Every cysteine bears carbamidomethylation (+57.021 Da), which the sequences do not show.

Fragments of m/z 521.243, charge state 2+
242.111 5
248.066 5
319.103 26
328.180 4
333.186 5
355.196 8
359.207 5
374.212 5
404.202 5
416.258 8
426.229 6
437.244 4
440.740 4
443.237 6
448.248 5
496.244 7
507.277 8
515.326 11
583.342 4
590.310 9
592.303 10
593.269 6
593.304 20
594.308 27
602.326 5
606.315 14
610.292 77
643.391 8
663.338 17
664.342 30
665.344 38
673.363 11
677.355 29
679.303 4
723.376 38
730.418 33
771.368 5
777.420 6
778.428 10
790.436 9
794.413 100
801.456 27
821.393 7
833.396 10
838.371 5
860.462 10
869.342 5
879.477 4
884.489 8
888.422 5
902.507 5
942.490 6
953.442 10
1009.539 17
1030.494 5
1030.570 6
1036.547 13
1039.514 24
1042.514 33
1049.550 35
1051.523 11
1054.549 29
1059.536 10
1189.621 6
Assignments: y3 +SAR 333.186, y4 +Y 496.244, y5 +N 610.292, y6 +I 723.376, y7 +A 794.413, b2 +SC 248.066, b3 +A 319.103, y5-NH3 593.269
Call: SCAINYSAR
Confidence in the match: 99%
Modifications: only the fixed ones
Calculated mass: 1040.4709 Da
Explained intensity: 28%
Cleavages seen: 5 of 8
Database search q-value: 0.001
Taxon: Mus musculus

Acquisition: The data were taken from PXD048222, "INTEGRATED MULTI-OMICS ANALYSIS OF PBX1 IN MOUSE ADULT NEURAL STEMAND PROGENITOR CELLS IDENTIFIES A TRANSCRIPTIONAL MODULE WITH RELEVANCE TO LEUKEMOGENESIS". Biological source: Mus musculus. Protease: trypsin. The instrument used was timsTOF Pro 2. Fragment peaks have been charge-reduced to 1+ wherever their charge could be determined.